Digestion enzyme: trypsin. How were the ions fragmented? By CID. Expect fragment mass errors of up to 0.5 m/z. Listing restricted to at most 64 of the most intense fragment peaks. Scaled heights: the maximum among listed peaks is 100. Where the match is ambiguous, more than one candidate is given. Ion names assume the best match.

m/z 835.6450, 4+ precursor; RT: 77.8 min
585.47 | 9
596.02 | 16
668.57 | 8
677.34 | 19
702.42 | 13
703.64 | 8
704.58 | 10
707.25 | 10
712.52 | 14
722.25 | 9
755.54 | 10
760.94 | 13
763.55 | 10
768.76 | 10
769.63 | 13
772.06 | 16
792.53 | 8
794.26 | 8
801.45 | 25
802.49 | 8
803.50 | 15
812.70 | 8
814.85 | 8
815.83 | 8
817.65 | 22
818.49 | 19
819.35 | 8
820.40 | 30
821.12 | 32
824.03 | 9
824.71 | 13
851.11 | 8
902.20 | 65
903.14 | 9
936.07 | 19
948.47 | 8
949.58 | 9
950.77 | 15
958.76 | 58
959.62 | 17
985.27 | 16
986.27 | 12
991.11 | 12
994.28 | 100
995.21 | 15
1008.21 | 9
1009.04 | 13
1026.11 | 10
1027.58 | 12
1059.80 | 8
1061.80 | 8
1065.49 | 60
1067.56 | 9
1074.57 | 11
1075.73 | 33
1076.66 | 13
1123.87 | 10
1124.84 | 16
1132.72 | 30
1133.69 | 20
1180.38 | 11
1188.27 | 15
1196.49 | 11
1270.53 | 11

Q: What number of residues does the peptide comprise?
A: The peptide is 28 residues long.

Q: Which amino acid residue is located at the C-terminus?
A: That is lysine (K).

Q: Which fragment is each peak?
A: 1074.57 [y9] | 772.06 [y13++] | 820.40 [y14++ +P] | 902.20 [y15++ +Y] | 958.76 [y16++ +L] | 994.28 [y17++ +A] | 1132.72 [y19++ +NY] | 1196.49 [y20++ +Q] | 702.42 [b6] | 801.45 [b7 +V] | 948.47 [b8 +F] | 677.34 [b11++ +QNY] | 769.63 [b13++ +AL] | 851.11 [b14++ +Y] | 1065.49 [b27+++] | 1075.73 [y18++ or y27+++] | 802.49 [b7 isotope]

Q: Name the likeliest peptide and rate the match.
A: {"DRDIAMVFQNYALYPHMTVYDNM(+15.99)AFGLK": "95%", "DRDIAMVFQNYALYPHM(+15.99)TVYDNMAFGLK": "5%"}

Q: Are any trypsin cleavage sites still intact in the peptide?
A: 1 (after R2).

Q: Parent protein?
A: Multiple sugar transport system ATP-binding protein (SAMN02745229_02820, A0A1M5ZY59, Butyrivibrio fibrisolvens), residues 75 to 102 (shared; other genes: 1).

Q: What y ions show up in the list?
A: y9, y13, y14, y15, y16, y17, y19 and y20.

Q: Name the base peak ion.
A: Assignment for m/z 994.28: y17++, i.e. the last 17 residues (ALYPHMTVYDNMAFGLK), charge 2+.